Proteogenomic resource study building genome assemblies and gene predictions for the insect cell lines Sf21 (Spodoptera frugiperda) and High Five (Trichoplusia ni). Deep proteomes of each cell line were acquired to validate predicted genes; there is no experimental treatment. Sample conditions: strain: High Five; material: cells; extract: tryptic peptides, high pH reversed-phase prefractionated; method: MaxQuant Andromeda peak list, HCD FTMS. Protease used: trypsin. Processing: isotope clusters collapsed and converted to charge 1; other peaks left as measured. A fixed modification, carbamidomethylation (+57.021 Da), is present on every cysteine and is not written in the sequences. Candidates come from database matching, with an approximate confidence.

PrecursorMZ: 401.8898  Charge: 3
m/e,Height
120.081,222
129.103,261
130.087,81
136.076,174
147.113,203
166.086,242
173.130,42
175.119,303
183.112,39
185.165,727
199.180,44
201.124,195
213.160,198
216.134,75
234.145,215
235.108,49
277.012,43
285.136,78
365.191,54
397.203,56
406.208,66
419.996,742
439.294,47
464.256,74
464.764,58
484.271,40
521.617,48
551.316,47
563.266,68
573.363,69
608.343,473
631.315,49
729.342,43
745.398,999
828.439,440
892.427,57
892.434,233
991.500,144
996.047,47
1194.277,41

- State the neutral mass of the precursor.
  Mass (neutral) 1202.648 Da, computed as (m/z − 1.00728) × 3.

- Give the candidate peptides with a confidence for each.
  VLVM[Oxidation]HGGLFSK (0.99)

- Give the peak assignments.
  - 120.08: F immonium
- 129.10: y(1)-18
- 130.09: y(1)-17
- 147.11: y(1)
- 185.17: a(2)
- 213.16: b(2)
- 216.13: y(2)-18
- 234.15: y(2)
- 235.11: int. FS
- 365.19: int. HGGL
- 551.32: y(5)
- 608.34: y(6)
- 745.40: y(7)
- 828.44: y(8)-64
- 892.43: y(8)
- 991.50: y(9)

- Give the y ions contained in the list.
  y1, y2, y5, y6, y7, y8 and y9.